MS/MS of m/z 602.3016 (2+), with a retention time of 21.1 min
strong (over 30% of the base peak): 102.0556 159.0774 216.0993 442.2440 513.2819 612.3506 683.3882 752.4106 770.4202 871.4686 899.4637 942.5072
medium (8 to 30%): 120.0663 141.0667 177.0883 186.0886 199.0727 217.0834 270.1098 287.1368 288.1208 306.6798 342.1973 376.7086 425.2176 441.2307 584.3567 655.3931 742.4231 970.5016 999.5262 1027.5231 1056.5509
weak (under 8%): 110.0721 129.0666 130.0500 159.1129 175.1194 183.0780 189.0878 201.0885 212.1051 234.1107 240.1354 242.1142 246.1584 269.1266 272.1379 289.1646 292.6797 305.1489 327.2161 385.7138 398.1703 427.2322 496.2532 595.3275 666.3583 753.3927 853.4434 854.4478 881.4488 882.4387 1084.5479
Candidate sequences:
1. RAVDAVASEAGGT (high, 99%)
Mods: none
Error: -0.4 ppm
Matched intensity: 94%
Neutral mass: 1202.589 Da
Order taken from the database: R1-V3
Identified fragments: 120.0663 is y1, 177.0883 is y2, 234.1107 is y3, 305.1489 is y4, 327.2161 is b3, 442.2440 is b4, 513.2819 is b5, 612.3506 is b6, 306.6798 is b6++, 683.3882 is b7, 342.1973 is b7++, 770.4202 is b8, 385.7138 is b8++, 899.4637 is b9, 970.5016 is b10, 1027.5231 is b11, 1084.5479 is b12, 102.0556 is y1-H2O, 159.0774 is y2-H2O, 216.0993 is y3-H2O, 287.1368 is y4-H2O, 425.2176 is b4-NH3, 496.2532 is b5-NH3, 595.3275 is b6-NH3, 666.3583 is b7-NH3, 752.4106 is b8-H2O, 753.3927 is b8-NH3, 376.7086 is b8-H2O++, 881.4488 is b9-H2O, 882.4387 is b9-NH3, 441.2307 is b9-H2O++, 584.3567 is a6, 655.3931 is a7, 742.4231 is a8, 871.4686 is a9, 942.5072 is a10, 999.5262 is a11, 1056.5509 is a12, 129.0666 is int(AG), 183.0780 is int(EA-H2O), 186.0886 is int(AGG), 189.0878 is int(SE-CO), 199.0727 is int(SE-H2O), 201.0885 is int(EA), 217.0834 is int(SE), 270.1098 is int(ASE-H2O), 288.1208 is int(ASE)

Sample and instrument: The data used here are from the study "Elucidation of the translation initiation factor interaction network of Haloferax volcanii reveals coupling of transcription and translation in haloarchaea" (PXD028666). Source organism: Haloferax volcanii. Conditions of this sample: material: cytoplasmic extract, nickel affinity eluate; extract: His6-tag co-affinity isolation, tryptic digest. Digestion protease: trypsin. Spectra were acquired by HCD fragmentation; the instrument was LTQ Orbitrap Velos.